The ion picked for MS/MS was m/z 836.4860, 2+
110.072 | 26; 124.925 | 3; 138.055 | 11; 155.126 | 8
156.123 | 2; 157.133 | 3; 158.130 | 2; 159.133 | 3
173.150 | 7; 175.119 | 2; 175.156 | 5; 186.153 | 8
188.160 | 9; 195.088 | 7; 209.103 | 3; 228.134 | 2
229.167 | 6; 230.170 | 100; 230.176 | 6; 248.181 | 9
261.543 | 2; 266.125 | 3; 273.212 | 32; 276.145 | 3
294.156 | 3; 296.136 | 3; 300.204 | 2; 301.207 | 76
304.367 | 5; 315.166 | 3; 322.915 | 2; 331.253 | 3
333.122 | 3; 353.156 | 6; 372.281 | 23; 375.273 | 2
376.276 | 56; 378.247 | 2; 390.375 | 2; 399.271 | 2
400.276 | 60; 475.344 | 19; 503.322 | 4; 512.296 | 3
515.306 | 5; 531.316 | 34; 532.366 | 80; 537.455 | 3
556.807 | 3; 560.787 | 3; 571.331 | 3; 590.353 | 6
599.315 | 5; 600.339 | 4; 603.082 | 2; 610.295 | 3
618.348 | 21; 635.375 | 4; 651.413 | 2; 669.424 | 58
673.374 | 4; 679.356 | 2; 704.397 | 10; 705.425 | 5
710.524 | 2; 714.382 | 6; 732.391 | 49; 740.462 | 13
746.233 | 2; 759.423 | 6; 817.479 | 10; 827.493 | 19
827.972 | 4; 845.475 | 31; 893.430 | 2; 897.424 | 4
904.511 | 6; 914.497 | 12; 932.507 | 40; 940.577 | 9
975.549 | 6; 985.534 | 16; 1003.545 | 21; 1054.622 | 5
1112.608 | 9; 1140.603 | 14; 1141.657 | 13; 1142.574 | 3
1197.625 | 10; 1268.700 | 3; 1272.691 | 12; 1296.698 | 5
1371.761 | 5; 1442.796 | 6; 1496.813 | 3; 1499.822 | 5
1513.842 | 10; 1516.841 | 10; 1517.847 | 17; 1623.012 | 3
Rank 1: [TMT6plex]-AVMSNLSAHGVK[TMT6plex]
Certainty: 0.99
Elemental formula: C67[13C]8H128N18[15N]2O20S
Calculated monoisotopic mass: 1670.9544 Da
Precursor error: +1.8 ppm
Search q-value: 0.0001
Taxon: Homo sapiens
Neutral mass: 1670.957 Da
Residues whose order the peaks leave open: none
Peak annotations: 110.072 (imm H) | 195.088 (int. HG) | 209.103 (int. AH) | 228.134 (int. NL) | 230.170 (tag ion) | 266.125 (int. AHG) | 273.212 (a1) | 294.156 (int. HGV) | 296.136 (int. SAH) | 301.207 (b1) | 315.166 (int. SNL) | 333.122 (int. MSN) | 353.156 (int. SAHG) | 372.281 (a2) | 376.276 (y1) | 400.276 (b2) | 475.344 (y2) | 503.322 (a3) | 531.316 (b3) | 532.366 (y3) | 571.331 (y9^2) | 590.353 (a4) | 599.315 (b10^2) | 600.339 (b4-H2O) | 618.348 (b4) | 651.413 (y4-H2O) | 669.424 (y4) | 704.397 (a5) | 714.382 (b5-H2O) | 732.391 (b5) | 740.462 (y5) | 817.479 (a6) | 827.493 (y6) | 827.972 (p-NH3^2) | 845.475 (b6) | 904.511 (a7) | 914.497 (b7-H2O) | 932.507 (b7) | 940.577 (y7) | 975.549 (a8) | 985.534 (b8-H2O) | 1003.545 (b8) | 1054.622 (y8) | 1112.608 (a9) | 1140.603 (b9) | 1141.657 (y9) | 1197.625 (b10) | 1268.700 (a11) | 1272.691 (y10) | 1296.698 (b11) | 1371.761 (y11)

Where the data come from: The sample was obtained from Homo sapiens. Experimental condition: run type: fraction series; material: cells; fraction: 8. The peptides come from proteins digested with trypsin. Instrument used: Q Exactive HF. Fragmentation used: HCD.